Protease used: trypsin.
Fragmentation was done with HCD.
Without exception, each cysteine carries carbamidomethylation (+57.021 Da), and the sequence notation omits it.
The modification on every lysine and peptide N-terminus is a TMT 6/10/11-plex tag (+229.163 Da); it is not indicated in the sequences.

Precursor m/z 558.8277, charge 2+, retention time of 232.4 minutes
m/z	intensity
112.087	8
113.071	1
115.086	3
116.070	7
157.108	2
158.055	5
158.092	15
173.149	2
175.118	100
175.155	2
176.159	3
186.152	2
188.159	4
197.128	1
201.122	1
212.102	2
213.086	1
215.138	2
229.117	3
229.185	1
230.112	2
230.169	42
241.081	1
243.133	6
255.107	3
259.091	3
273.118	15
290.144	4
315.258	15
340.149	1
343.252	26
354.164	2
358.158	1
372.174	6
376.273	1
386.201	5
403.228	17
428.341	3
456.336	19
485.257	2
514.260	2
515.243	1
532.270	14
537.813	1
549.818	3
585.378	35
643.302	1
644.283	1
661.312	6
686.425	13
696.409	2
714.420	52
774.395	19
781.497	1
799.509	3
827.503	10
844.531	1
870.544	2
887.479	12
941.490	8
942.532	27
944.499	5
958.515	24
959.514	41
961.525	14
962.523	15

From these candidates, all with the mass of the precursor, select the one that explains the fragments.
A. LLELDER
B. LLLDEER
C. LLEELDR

Choice C, LLEELDR.

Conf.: 99%
Ion assignments: immonium R-NH3 (112.087), y1-H2O (157.108), y1-NH3 (158.092), y1 (175.118), int. LD-CO (201.122), int. LE-CO (215.138), int. LD (229.117), tag ion (230.169), int. EE-H2O (241.081), int. LE (243.133), int. EE (259.091), y2-NH3 (273.118), y2 (290.144), a1 (315.258), int. ELD-H2O (340.149), b1 (343.252), int. LEE-H2O (354.164), int. ELD (358.158), int. LEE (372.174), y3-NH3 (386.201), y3 (403.228), a2 (428.341), b2 (456.336), int. LEEL (485.257), y4-H2O (514.260), y4-NH3 (515.243), y4 (532.270), prec-H2O 2+ (549.818), b3 (585.378), y5-H2O (643.302), y5-NH3 (644.283), y5 (661.312), a4 (686.425), b4-H2O (696.409), b4 (714.420), y6 (774.395), a5 (799.509), b5 (827.503), b6 (942.532)